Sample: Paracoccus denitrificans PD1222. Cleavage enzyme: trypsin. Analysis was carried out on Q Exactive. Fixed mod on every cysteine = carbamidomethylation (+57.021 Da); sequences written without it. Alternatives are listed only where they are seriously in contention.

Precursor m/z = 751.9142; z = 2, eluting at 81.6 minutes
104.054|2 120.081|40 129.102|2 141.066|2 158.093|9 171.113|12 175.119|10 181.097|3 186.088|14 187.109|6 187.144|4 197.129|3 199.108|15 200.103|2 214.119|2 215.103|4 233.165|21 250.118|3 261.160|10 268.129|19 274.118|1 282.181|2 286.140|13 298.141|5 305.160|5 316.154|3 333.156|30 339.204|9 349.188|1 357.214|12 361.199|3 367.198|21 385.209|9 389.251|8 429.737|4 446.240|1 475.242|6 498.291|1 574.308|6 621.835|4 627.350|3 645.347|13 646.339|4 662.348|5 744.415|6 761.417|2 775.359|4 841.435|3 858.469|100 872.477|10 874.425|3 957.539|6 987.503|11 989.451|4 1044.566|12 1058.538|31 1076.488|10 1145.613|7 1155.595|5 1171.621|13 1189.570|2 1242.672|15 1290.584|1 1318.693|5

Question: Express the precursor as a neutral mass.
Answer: The calculation (m/z − 1.00728) × 2 returns 1501.814 Da.

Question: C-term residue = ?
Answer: That is arginine (R).

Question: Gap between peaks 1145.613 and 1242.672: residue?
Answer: That is a gap of 97.059, so it matches proline (P) (residue mass 97.053).

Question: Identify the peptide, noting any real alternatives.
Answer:
1. LFPTSVPVSADLTR	0.99

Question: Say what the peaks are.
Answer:
y1 175.12
y3 389.25
y6 662.35
y7 761.42
y8 858.47
y8(2+) 429.74
y9 957.54
y10 1044.57
y11 1145.61
y12 1242.67
y12(2+) 621.84
b2 261.16
y1-NH3 158.09
y8-NH3 841.44
b6-H2O 627.35
a2 233.17
internal-PT-CO 171.11
internal-PT-H2O 181.10
internal-SV 187.11
internal-VP 197.13
internal-PT 199.11
internal-PTS-H2O 268.13
internal-PTS 286.14
internal-PTSV 385.21
imm. F 120.08
Apparently also in the isolation window: NAFIADQVAVNWR (2+, m/z 752.39): b2 186.09, b3 333.16, y2 361.20, b4 446.24, y3 475.24, y4 574.31, y5 645.35, y6 744.42, y7 872.48, y8 987.50, y9 1058.54, y10 1171.62, y11 1318.69